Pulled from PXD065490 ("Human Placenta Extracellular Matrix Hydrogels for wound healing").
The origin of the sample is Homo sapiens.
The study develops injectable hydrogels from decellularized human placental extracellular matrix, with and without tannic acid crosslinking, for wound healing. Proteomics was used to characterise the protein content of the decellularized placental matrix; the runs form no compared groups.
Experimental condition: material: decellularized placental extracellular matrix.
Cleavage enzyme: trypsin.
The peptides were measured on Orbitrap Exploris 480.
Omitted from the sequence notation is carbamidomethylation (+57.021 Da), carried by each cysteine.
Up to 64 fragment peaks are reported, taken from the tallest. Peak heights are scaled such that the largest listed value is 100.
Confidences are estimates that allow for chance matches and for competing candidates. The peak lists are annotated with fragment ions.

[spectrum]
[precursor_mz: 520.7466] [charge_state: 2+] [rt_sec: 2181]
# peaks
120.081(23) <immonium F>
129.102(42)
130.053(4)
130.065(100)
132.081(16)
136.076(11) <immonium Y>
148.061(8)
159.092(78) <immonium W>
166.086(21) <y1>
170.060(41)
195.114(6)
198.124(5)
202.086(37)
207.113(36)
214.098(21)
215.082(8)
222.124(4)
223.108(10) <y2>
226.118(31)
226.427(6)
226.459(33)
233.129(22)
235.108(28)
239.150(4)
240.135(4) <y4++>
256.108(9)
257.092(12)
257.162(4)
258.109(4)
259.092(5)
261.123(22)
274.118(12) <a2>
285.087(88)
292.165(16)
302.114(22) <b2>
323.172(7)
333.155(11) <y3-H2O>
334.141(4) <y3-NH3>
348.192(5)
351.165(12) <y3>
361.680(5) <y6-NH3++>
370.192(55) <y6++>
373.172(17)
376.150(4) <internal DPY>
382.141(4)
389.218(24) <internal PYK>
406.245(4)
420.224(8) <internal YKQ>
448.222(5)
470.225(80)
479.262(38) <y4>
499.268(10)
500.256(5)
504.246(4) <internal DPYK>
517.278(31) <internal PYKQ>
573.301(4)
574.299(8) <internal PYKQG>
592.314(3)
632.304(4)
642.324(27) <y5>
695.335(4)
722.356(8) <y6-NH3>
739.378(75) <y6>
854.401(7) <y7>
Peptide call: WDPYKQGF (99%)
Molecular formula: C51H65N11O13; Calculated monoisotopic mass: 1039.4763 Da; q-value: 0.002; Organism: Homo sapiens; Specificity: one end was not made by the enzyme